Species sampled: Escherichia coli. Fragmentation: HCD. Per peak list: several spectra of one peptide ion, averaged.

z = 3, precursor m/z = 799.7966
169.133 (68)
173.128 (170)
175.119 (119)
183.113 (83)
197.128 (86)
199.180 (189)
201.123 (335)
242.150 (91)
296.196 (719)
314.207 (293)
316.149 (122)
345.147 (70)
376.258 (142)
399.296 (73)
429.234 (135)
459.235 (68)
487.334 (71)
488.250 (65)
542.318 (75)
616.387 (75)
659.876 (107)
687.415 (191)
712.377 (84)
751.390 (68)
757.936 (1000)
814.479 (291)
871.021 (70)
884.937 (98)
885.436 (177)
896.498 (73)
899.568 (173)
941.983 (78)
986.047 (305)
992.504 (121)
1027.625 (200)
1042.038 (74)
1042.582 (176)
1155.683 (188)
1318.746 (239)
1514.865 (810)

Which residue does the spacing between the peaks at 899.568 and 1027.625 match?
A residue mass of 128.059, that of glutamine (Q), matches the observed gap of 128.057.

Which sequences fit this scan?
* LSLLN[Deamidated]DILPVYQQVLAELAKR [0.99]

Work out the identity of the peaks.
* 169.133 = int PV-CO
* 173.128 = a2
* 175.119 = y1
* 183.113 = b2-H2O
* 197.128 = int PV
* 201.123 = b2
* 296.196 = b3-H2O
* 314.207 = b3
* 429.234 = int SLLN[Deamidated]
* 487.334 = y4
* 488.250 = int PVYQ
* 542.318 = b5
* 659.876 = y11++
* 687.415 = y6
* 757.936 = y13++
* 814.479 = y14++
* 871.021 = y15++
* 899.568 = y8
* 986.047 = y17++
* 1027.625 = y9
* 1042.582 = y18++
* 1155.683 = y10
* 1318.746 = y11
* 1514.865 = y13